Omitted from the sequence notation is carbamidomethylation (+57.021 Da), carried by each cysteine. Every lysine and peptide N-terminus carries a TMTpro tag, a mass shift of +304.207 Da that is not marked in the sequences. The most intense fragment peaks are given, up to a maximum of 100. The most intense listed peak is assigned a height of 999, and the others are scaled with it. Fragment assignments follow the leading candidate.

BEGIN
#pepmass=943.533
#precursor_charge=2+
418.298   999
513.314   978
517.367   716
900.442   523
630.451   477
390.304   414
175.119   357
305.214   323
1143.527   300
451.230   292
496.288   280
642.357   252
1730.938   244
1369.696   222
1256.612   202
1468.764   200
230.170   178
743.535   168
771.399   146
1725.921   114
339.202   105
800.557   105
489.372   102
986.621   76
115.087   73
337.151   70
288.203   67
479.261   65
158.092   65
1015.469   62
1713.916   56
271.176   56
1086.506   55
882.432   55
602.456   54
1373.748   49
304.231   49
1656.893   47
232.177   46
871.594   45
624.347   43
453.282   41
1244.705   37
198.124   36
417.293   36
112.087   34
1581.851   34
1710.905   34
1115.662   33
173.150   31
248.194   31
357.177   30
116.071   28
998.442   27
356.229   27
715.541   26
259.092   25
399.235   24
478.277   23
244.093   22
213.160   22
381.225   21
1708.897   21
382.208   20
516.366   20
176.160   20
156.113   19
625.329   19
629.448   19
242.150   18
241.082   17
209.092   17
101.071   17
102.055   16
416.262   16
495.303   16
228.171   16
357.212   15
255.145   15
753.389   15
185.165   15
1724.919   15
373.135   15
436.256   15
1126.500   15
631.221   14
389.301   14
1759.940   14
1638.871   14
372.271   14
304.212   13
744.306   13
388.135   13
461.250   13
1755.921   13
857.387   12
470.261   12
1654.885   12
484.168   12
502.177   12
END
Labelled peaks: {"y1 +R": 175.119, "y2 +L": 288.203, "y3 +Q": 416.262, "y4 +P": 513.314, "y5 +E": 642.357, "y6 +E": 771.399, "y7 +E": 900.442, "y8 +D": 1015.469, "y9 +A": 1086.506, "y10 +G": 1143.527, "y11 +L": 1256.612, "y12 +L": 1369.696, "y13 +V": 1468.764, "b1 +L": 418.298, "b2 +V": 517.367, "b3 +L": 630.451, "b4 +L": 743.535, "b5 +G": 800.557, "b6 +A": 871.594, "b7 +D": 986.621, "b8 +E": 1115.662, "b9 +E": 1244.705, "b10 +E": 1373.748, "y1-NH3": 158.092, "y2-NH3": 271.176, "y3-NH3": 399.235, "y4-H2O": 495.303, "y4-NH3": 496.288, "y5-H2O": 624.347, "y5-NH3": 625.329, "y6-H2O": 753.389, "y7-H2O": 882.432, "y8-NH3": 998.442, "y10-NH3": 1126.500, "a1": 390.304, "a2": 489.372, "a3": 602.456, "a4": 715.541, "int VL-CO": 185.165, "int VL": 213.160, "int EE-H2O": 241.082, "int QL": 242.150, "int GAD": 244.093, "int EE": 259.092, "int PQL": 339.202, "int LGAD": 357.177, "int GADE": 373.135, "int EEE": 388.135, "Imm-Q": 101.071, "Imm-E": 102.055, "Imm-R-NH3": 112.087, "tag ion": 305.214}
Candidates, best first: {"LVLLGADEEEPQLR": "99%"}
Calculated mass: 1885.0481 Da
Matched intensity: 80%
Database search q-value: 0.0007
Source protein: Thiamine-triphosphatase (THTPA, Q9BU02)
Location: 130-143
Species: Homo sapiens

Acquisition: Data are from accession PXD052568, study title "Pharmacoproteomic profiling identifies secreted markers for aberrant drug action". Species sampled: Homo sapiens. Conditions of this sample: strain: HepaRG. Protease used: trypsin.